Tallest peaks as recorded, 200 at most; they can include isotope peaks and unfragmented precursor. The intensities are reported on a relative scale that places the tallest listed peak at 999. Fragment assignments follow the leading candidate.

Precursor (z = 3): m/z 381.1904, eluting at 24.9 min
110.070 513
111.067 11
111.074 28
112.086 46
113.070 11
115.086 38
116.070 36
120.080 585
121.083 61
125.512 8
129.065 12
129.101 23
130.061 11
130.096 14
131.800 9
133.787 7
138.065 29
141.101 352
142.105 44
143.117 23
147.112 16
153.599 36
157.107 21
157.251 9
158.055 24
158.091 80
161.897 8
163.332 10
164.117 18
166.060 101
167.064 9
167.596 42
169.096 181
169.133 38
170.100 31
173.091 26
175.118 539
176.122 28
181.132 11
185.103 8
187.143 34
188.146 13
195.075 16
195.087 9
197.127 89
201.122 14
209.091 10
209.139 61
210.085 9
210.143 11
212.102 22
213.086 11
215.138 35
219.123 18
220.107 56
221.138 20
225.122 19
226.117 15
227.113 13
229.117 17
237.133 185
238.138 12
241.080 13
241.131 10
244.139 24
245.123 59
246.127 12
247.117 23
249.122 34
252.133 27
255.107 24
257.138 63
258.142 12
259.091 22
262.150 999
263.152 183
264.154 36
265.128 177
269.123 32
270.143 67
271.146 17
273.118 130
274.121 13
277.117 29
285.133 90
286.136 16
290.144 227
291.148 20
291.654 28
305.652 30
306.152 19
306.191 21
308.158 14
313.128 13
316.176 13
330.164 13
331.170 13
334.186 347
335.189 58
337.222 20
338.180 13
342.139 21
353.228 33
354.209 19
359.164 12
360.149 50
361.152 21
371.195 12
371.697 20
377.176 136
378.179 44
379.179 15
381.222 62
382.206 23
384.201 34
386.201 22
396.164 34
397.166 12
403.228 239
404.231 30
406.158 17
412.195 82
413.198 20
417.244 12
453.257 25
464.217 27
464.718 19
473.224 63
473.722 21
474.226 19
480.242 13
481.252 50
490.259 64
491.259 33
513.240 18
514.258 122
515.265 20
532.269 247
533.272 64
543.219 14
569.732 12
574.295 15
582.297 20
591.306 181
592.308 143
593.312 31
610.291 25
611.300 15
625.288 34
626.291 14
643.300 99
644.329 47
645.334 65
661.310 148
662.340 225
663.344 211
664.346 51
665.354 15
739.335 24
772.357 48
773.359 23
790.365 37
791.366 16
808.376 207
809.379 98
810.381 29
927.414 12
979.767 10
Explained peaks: {"120.080": "F immonium", "175.118": "y1", "110.070": "H immonium", "334.186": "b3", "532.269": "y4", "403.228": "y3", "290.144": "y2", "808.376": "y6", "237.133": "VH internal", "661.310": "y5", "273.118": "y2-NH3", "514.258": "y4-H2O", "643.300": "y5-H2O", "809.379": "y6 isotope", "285.133": "HF internal", "197.127": "b2", "158.091": "y1-NH3", "533.272": "y4 isotope", "257.138": "HF-CO internal", "473.224": "y7^2+", "121.083": "F immonium isotope", "209.139": "VH-CO internal", "335.189": "b3 isotope", "481.252": "b4", "112.086": "R-NH3 immonium", "167.596": "b3^2+", "169.133": "a2", "790.365": "y6-H2O", "249.122": "FE-CO internal", "384.201": "VHF internal", "305.652": "b5^2+", "404.231": "y3 isotope", "277.117": "FE internal", "810.381": "y6 2nd isotope", "176.122": "y1 isotope", "111.074": "H immonium isotope", "464.217": "y7-H2O^2+", "453.257": "a4", "610.291": "b5", "739.335": "b6", "259.091": "EE internal", "386.201": "y3-NH3", "157.107": "y1-H2O", "306.191": "a3", "473.722": "y7^2+ isotope", "515.265": "y4-H2O isotope", "291.148": "y2 isotope", "582.297": "a5", "306.152": "b5^2+ isotope", "474.226": "y7^2+ 2nd isotope", "464.718": "y7-H2O^2+ isotope", "513.240": "VHFE internal", "229.117": "ID internal", "406.158": "FEE internal", "791.366": "y6-H2O isotope", "286.136": "HF internal isotope", "611.300": "b5 isotope", "543.219": "HFEE internal", "201.122": "ID-CO internal", "316.176": "b3-H2O", "241.080": "EE-H2O internal", "274.121": "y2-NH3 isotope", "258.142": "HF-CO internal isotope", "238.138": "VH internal isotope", "210.143": "VH-CO internal isotope", "241.131": "b4^2+"}
Ranked matches:
1) PVHFEEIDR [99%]
Molecular formula: C51H76N14O16 | Theoretical neutral mass: 1140.5564 Da | Cleavages seen: 7 of 8 | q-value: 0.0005 | Neutral mass: 1140.549 Da | Residues whose order the peaks leave open: P1-V2

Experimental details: The sample was obtained from Flavobacterium johnsoniae UW101. Enzyme: trypsin. The measurements were made on Orbitrap Fusion Lumos.